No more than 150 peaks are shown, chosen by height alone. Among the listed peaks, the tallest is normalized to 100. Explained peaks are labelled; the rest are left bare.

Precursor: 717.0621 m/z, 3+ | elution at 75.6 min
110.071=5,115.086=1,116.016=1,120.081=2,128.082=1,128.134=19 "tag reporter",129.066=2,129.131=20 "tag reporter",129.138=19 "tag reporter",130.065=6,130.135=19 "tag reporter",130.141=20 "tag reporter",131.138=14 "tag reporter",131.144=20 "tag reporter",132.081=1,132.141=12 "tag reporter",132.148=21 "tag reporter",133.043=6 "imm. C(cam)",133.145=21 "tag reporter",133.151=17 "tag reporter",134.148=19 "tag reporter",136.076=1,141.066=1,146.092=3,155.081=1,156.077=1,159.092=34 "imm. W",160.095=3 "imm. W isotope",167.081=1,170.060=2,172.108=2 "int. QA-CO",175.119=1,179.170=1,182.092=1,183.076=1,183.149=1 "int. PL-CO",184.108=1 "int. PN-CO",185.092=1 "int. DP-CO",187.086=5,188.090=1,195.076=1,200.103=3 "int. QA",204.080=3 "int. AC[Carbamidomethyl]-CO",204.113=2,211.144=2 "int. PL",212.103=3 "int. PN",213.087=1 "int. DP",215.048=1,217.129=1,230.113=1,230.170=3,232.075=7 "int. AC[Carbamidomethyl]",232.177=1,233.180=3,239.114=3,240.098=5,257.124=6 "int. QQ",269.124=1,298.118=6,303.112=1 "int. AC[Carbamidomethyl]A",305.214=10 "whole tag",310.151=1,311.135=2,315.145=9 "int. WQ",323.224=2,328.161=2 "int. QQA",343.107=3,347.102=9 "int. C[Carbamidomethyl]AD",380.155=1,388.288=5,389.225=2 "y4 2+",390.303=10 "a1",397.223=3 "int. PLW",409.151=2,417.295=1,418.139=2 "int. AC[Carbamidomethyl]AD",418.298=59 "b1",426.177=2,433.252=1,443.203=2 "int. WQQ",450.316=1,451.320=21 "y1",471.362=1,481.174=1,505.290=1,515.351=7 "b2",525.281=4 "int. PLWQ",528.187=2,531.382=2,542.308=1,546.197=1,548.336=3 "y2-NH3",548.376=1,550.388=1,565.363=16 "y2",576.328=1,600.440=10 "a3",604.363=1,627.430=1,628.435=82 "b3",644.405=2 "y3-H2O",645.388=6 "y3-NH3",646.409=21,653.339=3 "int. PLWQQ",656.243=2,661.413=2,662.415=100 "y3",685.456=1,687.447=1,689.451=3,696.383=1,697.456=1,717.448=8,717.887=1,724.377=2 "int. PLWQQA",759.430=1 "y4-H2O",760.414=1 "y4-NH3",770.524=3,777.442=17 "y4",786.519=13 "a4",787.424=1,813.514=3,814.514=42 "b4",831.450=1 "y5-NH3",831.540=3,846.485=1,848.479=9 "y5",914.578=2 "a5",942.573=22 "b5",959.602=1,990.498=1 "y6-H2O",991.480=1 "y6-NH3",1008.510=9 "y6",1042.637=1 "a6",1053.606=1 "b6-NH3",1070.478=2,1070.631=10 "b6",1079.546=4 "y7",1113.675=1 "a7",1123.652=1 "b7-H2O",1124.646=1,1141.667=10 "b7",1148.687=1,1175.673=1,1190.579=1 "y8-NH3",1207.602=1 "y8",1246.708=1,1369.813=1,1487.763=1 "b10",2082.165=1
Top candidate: [TMTpro]-LPLWQQAC[Carbamidomethyl]ADPNK[TMTpro]
Assignment confidence: high
PTMs: a TMTpro tag on the N-terminus, carbamidomethylation on C8 and a TMTpro tag on K13
Monoisotopic mass: 2148.1647 Da
Precursor error: -0.1 ppm
Explained intensity: 83%

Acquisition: Sample origin: Rattus norvegicus. Sample details: material: hippocampus; time: aged (70 weeks old at start); tmt mix: ethanol gavage and water gavage rats; fraction: 16. Protease used: trypsin. The peptides were measured on Q Exactive HF.